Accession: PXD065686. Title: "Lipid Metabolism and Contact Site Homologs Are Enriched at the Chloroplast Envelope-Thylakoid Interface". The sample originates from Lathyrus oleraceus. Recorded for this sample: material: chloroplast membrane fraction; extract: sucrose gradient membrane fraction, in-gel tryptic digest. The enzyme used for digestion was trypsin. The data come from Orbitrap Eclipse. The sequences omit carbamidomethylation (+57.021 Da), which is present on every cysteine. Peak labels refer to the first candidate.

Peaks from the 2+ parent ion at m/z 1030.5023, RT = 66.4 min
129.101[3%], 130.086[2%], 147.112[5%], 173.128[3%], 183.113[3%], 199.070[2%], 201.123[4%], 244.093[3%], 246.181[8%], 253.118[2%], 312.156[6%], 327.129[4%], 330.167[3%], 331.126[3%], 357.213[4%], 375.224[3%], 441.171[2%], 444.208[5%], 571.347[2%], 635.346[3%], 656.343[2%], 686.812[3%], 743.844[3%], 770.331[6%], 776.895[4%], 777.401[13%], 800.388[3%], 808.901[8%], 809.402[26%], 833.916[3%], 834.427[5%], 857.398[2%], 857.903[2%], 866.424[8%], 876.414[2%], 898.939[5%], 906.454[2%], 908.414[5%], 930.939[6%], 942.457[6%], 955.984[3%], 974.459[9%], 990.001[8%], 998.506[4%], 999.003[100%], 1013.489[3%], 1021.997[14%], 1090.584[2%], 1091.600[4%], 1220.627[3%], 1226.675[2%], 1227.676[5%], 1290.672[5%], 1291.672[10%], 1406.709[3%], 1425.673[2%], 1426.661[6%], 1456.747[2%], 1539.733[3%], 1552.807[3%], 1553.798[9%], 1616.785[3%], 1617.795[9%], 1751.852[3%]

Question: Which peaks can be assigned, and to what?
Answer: y1-18 (129.101), y1-17 (130.086), y1 (147.112), a2 (173.128), b2-18 (183.113), b2 (201.123), y2 (246.181), b3-18 (312.156), internal-PND (327.129), b3 (330.167), internal-SEN (331.126), y3-18 (357.213), y3 (375.224), internal-NPND (441.171), b4 (444.208), y5-64 (571.347), y5 (635.346), b7 (770.331), y14-17^2 (800.388), y14^2 (808.901), y15-17^2 (857.398), y15-17^2 iso1 (857.903), y7 (906.454), p-64^2 (998.506), p-17^2 (1021.997), y9 (1090.584), y11-64 (1226.675), y11 (1290.672), b13 (1425.673), y14 (1616.785)

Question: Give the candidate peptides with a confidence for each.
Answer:
1. LSENPNDAEALRDLM[+15.9949]EVK - near certain

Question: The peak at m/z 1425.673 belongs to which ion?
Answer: The m/z 1425.673 peak is b13, meaning the first 13 residues (LSENPNDAEALRD), charge 1+.

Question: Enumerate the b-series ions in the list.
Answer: b2, b3, b4, b7 and b13.

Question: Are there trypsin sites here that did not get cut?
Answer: The missed-cleavage count is 1, with no cut after R12.